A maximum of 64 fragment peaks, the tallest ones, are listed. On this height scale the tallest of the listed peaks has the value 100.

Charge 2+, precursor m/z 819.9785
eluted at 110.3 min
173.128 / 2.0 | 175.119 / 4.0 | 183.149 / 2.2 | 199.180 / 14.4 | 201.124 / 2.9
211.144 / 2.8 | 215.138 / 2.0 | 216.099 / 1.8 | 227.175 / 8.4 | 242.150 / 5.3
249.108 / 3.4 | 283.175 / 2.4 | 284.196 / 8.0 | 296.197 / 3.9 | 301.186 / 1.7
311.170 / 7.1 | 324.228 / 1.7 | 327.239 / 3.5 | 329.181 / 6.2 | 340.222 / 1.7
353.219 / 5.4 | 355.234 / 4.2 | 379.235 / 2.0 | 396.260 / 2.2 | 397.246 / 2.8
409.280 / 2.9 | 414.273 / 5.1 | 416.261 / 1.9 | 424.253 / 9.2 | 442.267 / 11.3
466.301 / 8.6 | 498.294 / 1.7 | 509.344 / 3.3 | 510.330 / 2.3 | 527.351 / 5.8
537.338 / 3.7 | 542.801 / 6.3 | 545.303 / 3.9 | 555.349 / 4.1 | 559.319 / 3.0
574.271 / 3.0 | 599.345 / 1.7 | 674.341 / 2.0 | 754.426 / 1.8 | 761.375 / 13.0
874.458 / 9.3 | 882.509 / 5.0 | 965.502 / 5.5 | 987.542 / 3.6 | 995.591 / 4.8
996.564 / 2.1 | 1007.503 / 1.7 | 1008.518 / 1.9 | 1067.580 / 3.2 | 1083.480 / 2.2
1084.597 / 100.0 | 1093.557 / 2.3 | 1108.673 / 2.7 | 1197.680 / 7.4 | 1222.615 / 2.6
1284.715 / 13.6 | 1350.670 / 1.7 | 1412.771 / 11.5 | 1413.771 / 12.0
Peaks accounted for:
  1084.597 y9
  199.180 a2
  1284.715 y11
  761.375 y6
  1413.771 y13 isotope
  1412.771 y13
  442.267 b5
  874.458 y7
  424.253 b5-H2O
  227.175 b2
  284.196 b3
  1197.680 y10
  542.801 y9++
  329.181 int LGAS
  527.351 a6
  242.150 int QL
  414.273 a5
  355.234 b4
  555.349 b6
  175.119 y1
  545.303 y4
  537.338 b6-H2O
  987.542 y8
  327.239 a4
  1067.580 y9-NH3
  201.124 int SL
  211.144 int LP
  183.149 int LP-CO
  674.341 y5
  173.128 int SL-CO
  416.261 y3
  216.099 int GAS
  754.426 y14-H2O++
  324.228 int LPL
  599.345 y10++
Proposed peptide: LLGASLPLLSEEQLR
P(correct): 90%
Other contenders: none
Precursor error: +4.4 ppm
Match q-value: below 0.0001
Organism: Cricetulus griseus
Precursor neutral mass: 1637.942 Da
Likely co-fragmented peptide: LLREELQLLQEQGSYVGEVVR/3 at m/z 820.11, with y5 559.319, y9 965.502, b8 995.591, y10 1093.557, b9 1108.673, y12 1350.670

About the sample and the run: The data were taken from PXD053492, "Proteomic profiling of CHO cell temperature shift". This sample is of Cricetulus griseus origin. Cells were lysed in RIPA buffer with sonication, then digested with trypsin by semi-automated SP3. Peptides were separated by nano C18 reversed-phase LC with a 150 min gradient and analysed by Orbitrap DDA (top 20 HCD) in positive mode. Sample details: strain: CHO-K1 (monoclonal antibody producing); material: cells; medium: SFM-II; treatment: temperature shift to 31 °C. Proteolysis: trypsin. Which instrument and fragmentation? Orbitrap Eclipse and HCD.